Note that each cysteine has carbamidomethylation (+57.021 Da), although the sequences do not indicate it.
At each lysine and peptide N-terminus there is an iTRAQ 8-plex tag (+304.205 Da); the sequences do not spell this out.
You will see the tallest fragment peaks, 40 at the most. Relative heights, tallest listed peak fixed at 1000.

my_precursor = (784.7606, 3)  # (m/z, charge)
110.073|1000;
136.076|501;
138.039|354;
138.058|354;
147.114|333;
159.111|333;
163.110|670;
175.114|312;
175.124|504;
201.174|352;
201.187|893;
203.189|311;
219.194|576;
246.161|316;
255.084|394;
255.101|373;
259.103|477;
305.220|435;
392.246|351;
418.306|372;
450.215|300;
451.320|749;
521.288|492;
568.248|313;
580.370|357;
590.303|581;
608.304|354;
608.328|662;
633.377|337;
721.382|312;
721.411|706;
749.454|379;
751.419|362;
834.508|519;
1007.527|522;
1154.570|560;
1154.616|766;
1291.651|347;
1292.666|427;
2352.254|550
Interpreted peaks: 110.07 is Imm-H, 392.25 is b1, 521.29 is b2, 590.30 is b3-H2O, 608.33 is b3, 721.41 is b4, 834.51 is b5, 1007.53 is y8, 1154.57 is y9, 1291.65 is y10, 1292.67 is y10 isotope, 2352.25 is prec
Likeliest peptide: SESILVQHFEESLNFIR (high)
Mods: only the fixed ones | Formula: C99[13C]7H166N27[15N]O32 | Calculated mass: 2351.2428 Da | Mass error: +7.3 ppm | Share of listed intensity explained: 36% | Bond coverage: 8 of 16 | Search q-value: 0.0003 | Observed mass: 2351.260 Da

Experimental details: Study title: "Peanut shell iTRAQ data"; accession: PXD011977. The sample originates from Arachis hypogaea. Recorded for this sample: run type: fraction series; material: shell; extract: high-pH reversed-phase peptide fraction; itraq channels: mixed treatment conditions. Digestion enzyme: trypsin. Instrument of acquisition: TripleTOF 5600.